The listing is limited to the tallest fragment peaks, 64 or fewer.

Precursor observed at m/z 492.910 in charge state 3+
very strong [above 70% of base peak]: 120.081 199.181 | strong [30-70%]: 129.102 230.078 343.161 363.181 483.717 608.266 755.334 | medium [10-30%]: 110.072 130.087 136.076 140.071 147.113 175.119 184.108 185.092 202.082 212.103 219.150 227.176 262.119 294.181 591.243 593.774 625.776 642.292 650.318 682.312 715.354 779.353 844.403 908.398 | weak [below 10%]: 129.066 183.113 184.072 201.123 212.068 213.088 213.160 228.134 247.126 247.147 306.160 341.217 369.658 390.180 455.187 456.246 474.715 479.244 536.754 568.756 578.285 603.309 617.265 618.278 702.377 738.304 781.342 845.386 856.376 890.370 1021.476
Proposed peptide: IINDLEHM[Oxidation]NSFK [confident]
Calculated monoisotopic mass: 1475.7079 Da; Bond coverage: 9 of 11; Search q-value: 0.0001; Source protein: Phosphoenolpyruvate synthase (ppsA, P56070); Residues: 385-396; Organism: Helicobacter pylori; Precursor neutral mass: 1475.708 Da
Ions assigned:
| m/z | ion |
|---|---|
| 199.181 | a2 |
| 120.081 | immonium F |
| 129.102 | y1-H2O |
| 230.078 | int ND |
| 343.161 | int IND |
| 147.113 | y1 |
| 779.353 | y6 |
| 130.087 | y1-NH3 |
| 625.776 | y10²⁺ |
| 110.072 | immonium H |
| 908.398 | y7 |
| 593.774 | y10-CH4SO²⁺ |
| 715.354 | y6-CH4SO |
| 682.312 | y11²⁺ |
| 227.176 | b2 |
| 202.082 | int NS |
| 642.292 | y5 |
| 650.318 | y11-CH4SO²⁺ |
| 294.181 | y2 |
| 617.265 | y10-NH3²⁺ |
| 228.134 | int IN |
| 341.217 | b3 |
| 1021.476 | y8 |
| 184.072 | int NS-H2O |
| 536.754 | y9-CH4SO²⁺ |
| 390.180 | y6²⁺ |
| 456.246 | b4 |
| 568.756 | y9²⁺ |

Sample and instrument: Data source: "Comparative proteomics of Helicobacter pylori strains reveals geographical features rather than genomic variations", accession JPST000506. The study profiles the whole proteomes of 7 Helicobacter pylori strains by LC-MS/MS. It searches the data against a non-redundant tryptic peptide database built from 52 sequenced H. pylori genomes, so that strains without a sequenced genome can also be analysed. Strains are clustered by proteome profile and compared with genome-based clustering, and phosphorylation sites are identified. Recorded for this sample: organism: Helicobacter pylori. The protease here was trypsin.